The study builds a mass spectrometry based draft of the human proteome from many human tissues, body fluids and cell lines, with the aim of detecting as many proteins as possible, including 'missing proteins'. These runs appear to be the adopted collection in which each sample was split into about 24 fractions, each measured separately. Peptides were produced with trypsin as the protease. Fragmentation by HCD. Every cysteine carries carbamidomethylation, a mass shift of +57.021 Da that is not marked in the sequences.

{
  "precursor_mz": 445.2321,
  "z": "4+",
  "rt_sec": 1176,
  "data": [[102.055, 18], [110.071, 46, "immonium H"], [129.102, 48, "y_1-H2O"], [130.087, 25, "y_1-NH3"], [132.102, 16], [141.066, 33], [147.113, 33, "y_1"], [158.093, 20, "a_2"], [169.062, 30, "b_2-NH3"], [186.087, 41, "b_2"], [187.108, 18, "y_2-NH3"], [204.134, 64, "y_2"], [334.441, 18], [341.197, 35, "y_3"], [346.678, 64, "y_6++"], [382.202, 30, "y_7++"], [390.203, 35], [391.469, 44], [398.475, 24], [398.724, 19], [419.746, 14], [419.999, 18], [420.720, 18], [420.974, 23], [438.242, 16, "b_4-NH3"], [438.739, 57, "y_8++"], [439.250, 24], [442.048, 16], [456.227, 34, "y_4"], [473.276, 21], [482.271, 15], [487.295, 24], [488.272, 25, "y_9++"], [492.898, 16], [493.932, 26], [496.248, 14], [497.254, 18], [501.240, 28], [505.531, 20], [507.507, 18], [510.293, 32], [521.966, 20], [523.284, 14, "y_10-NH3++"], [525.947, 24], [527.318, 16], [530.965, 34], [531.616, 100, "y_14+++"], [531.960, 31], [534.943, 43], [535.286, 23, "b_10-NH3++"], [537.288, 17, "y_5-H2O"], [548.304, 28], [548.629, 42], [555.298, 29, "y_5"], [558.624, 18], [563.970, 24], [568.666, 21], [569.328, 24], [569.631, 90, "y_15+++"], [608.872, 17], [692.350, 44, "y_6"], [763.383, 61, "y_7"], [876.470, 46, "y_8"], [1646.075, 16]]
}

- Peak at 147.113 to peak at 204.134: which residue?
  The spacing of 57.021 matches glycine (G), whose residue mass is 57.021.

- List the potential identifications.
  - ANIRNM(+15.99)SVIAHVDHGK [0.99]

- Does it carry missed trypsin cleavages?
  Missed after R4; count 1.